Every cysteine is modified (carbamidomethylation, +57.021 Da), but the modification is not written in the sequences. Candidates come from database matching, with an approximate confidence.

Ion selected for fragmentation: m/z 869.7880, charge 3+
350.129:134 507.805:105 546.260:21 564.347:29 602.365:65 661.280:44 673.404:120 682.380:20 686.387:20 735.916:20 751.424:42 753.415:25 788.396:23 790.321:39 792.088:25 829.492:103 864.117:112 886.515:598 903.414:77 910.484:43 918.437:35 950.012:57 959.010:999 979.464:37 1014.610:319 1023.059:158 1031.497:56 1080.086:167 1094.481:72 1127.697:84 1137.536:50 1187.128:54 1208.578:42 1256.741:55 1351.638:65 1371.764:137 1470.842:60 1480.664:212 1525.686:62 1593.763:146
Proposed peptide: SFDVNKPGYEVDEIKGGVAGGSILR (0.99)
Modifications: none; Chemical formula: C115H183N31O38; Error: +3.1 ppm; Intensity explained: 86%; Bonds covered: 16 of 24; Observed mass: 2606.342 Da; Order not fixed by the main ion series: S1-F2, G8-E10, G20-R25
What each peak is: 507.805 = y11(2+); 546.260 = internal PGYEV; 564.347 = y12(2+); 602.365 = y6; 673.404 = y7; 686.387 = y14(2+); 735.916 = y15(2+); 753.415 = y22(3+); 788.396 = b7; 829.492 = y9; 864.117 = precursor-NH3(3+); 886.515 = y10; 910.484 = y18(2+); 918.437 = b17(2+); 950.012 = y19-H2O(2+); 959.010 = y19(2+); 1014.610 = y11; 1023.059 = y20(2+); 1080.086 = y21(2+); 1127.697 = y12; 1137.536 = b10; 1187.128 = y23(2+); 1256.741 = y13; 1351.638 = b12; 1371.764 = y14; 1470.842 = y15; 1480.664 = b13; 1593.763 = b14

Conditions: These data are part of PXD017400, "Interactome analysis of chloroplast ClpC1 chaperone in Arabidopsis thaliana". This one is from Arabidopsis thaliana. In vivo substrate trapping of the chloroplast chaperone CLPC1 in Arabidopsis thaliana. Rosette leaf extracts from plants expressing STREPII-tagged CLPC1 wild type or a Walker B trap mutant were affinity purified and analysed by gel-slice LC-MS/MS to find enriched interactors. Strep-Tactin XT affinity purification, SDS-PAGE, 6 gel slices per lane, in-gel trypsin digestion, nanoLC C18 100 min gradient, Q Exactive data-dependent MS/MS. Proteolysis was carried out with trypsin. Spectra from Q Exactive.